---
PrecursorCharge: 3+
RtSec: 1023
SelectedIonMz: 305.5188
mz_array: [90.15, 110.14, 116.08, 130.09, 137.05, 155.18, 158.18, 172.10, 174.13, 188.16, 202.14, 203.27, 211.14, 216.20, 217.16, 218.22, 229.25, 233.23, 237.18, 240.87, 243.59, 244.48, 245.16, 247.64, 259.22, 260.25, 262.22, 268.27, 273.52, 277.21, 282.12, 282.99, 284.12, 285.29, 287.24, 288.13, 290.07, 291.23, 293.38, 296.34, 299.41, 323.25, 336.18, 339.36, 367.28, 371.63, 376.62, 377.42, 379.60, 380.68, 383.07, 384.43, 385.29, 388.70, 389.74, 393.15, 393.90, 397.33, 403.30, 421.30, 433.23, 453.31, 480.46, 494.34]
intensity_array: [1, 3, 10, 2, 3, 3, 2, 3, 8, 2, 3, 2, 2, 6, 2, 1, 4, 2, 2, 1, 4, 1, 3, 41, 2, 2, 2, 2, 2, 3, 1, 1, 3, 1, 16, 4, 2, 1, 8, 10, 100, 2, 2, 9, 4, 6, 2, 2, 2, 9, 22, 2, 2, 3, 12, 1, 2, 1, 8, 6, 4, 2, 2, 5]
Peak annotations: imm(H) 110.14, y1+ 155.18, y4++ 247.64, p-H2O+++ 299.41, b6++ or y6-H2O++ 380.68, y6++ 389.74, b3+ 421.30, y4+ 494.34
Suggested sequence: K[Label:13C(6)15N(2)]FHPLEK[Label:13C(6)15N(2)] - 90%
Formula: C31[13C]12H67N7[15N]4O10 | Calculated mass: 913.5356 Da | Backbone bonds with an ion: 3 of 6 | Protein's organism: Staphylococcus aureus

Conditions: The analysed material came from Staphylococcus aureus subsp. aureus str. Newman. Enzymatic digestion was performed using trypsin. Acquired with CID fragmentation. MS2 resolution: low (0.5 m/z tolerance).